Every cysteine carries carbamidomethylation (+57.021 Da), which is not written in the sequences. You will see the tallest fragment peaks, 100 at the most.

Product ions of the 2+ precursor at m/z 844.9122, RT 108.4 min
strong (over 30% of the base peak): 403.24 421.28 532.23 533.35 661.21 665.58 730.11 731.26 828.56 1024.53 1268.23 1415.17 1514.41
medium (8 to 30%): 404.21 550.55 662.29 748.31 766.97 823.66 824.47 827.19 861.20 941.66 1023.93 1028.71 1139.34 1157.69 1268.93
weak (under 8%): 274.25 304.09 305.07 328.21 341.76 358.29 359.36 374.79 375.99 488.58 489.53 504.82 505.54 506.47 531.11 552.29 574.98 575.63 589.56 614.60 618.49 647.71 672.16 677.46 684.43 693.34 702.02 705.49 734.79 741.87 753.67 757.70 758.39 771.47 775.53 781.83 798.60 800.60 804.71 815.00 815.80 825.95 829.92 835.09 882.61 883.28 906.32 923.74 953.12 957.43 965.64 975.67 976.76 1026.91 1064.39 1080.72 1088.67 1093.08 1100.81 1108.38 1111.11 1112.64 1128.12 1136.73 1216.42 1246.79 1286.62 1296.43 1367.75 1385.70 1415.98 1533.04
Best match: [Carbamyl]-IFVEESIYDEFVR
Certainty: very likely
Competing matches: -
Theoretical neutral mass: 1687.8094 Da | Stretches of unproven order: V12-R13
Fragment ions: y_6 (828.56); b_4 (532.23); b_8 (1024.53); y_5 (665.58); y_3 (421.28); b_3 (403.24); b_5 (661.21); b_7 (861.20); y_8 (1028.71); y_4 (550.55); b_5 isotope (662.29); y_12++ (766.97); b_6 (748.31); b_3 isotope (404.21); b_9 (1139.34); y_7 (941.66); y_9 (1157.69); y_2 (274.25); y_10 (1286.62); b_2 (304.09); y_11++ (693.34); y_11-H2O (1367.75)

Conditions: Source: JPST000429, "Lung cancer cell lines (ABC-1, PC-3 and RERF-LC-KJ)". Sampled organism(s): Homo sapiens. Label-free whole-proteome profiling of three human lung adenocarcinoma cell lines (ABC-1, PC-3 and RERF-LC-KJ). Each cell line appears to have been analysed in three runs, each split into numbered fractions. Recorded for this sample: strain: PC-3; material: cells; health: lung adenocarcinoma. The protease here was trypsin. Fragmentation was carried out by CID, with LTQ Orbitrap as the instrument. Fragment masses are of low resolution, good to about 0.5 m/z.